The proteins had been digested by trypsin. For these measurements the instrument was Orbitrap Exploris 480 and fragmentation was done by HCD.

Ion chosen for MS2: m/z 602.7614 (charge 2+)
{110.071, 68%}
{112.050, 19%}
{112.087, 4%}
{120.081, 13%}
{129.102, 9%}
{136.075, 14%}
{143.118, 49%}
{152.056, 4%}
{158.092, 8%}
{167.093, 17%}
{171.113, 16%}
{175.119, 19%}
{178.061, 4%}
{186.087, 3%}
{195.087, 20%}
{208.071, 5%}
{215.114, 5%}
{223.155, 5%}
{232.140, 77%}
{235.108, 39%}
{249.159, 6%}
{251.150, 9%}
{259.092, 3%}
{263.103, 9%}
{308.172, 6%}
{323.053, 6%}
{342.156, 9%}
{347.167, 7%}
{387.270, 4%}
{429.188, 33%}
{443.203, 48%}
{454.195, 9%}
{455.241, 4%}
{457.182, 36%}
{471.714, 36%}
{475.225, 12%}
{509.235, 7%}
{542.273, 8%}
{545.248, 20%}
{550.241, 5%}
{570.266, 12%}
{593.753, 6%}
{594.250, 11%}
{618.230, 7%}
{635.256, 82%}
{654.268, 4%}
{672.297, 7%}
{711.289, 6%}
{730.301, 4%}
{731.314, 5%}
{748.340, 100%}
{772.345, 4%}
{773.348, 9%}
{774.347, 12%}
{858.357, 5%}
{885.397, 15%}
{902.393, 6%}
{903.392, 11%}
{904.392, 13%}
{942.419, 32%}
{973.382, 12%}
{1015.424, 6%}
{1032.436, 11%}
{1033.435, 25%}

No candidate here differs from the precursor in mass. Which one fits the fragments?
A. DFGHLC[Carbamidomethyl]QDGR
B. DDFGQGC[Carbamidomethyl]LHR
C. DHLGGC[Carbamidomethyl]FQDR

DFGHLC[Carbamidomethyl]QDGR, labeled A.

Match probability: 99%
Matched peaks: 175.119 (y1); 232.140 (y2); 347.167 (y3); 475.225 (y4); 635.256 (y5); 748.340 (y6); 885.397 (y7); 443.203 (y7^2); 942.419 (y8); 471.714 (y8^2); 545.248 (y9^2); 263.103 (b2); 457.182 (b4); 570.266 (b5); 730.301 (b6); 858.357 (b7); 973.382 (b8); 158.092 (y1-NH3); 215.114 (y2-NH3); 618.230 (y5-NH3); 731.314 (y6-NH3); 235.108 (a2); 429.188 (a4); 542.273 (a5); 593.753 (parent-H2O^2); 594.250 (parent-NH3^2); 167.093 (GH-CO internal); 195.087 (GH internal); 223.155 (HL-CO internal); 251.150 (HL internal); 308.172 (GHL internal); 342.156 (FGH internal); 455.241 (FGHL internal); 110.071 (imm(H)); 112.087 (imm(R-NH3)); 120.081 (imm(F))